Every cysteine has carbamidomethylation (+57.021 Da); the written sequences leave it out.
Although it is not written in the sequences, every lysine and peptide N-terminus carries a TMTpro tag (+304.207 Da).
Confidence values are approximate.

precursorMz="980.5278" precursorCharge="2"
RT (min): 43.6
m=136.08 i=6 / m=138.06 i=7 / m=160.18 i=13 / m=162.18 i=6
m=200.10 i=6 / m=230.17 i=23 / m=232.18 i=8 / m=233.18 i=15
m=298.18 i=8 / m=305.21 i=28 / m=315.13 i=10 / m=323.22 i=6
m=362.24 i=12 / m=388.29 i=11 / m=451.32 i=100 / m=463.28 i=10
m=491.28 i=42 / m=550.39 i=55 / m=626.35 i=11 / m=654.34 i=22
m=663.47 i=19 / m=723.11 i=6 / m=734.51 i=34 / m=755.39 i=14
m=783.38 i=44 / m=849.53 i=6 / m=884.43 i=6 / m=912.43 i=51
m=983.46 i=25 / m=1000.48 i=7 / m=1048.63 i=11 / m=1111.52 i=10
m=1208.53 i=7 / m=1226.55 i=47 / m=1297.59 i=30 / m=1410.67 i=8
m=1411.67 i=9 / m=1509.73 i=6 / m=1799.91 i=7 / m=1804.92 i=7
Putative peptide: GEYEEAQDAIVK, 0.99
Formula: C74[13C]14H140N16[15N]4O29
Calculated monoisotopic mass: 1959.0446 Da
Precursor error: -1.8 ppm
Bond coverage: 11 of 11
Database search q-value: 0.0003
Source protein: DNA mismatch repair protein Msh2 (Msh2, P54275)
Order not fixed by the main ion series: none
Explained peaks: 451.32 y1 | 550.39 y2 | 663.47 y3 | 734.51 y4 | 849.53 y5 | 1048.63 y7 | 362.24 b1 | 491.28 b2 | 654.34 b3 | 783.38 b4 | 912.43 b5 | 983.46 b6 | 1111.52 b7 | 1226.55 b8 | 1297.59 b9 | 1410.67 b10 | 1509.73 b11 | 1208.53 b8-18 | 463.28 a2 | 626.35 a3 | 755.39 a4 | 884.43 a5 | 200.10 int(AQ) | 315.13 int(AQD) | 136.08 imm Y | 305.21 whole tag | 1411.67 b10 M+1

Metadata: Source species: Rattus norvegicus. The sample: material: whole brain. The proteins were cleaved with trypsin. The fragmentation method was HCD, and the measurements were made on Orbitrap Fusion.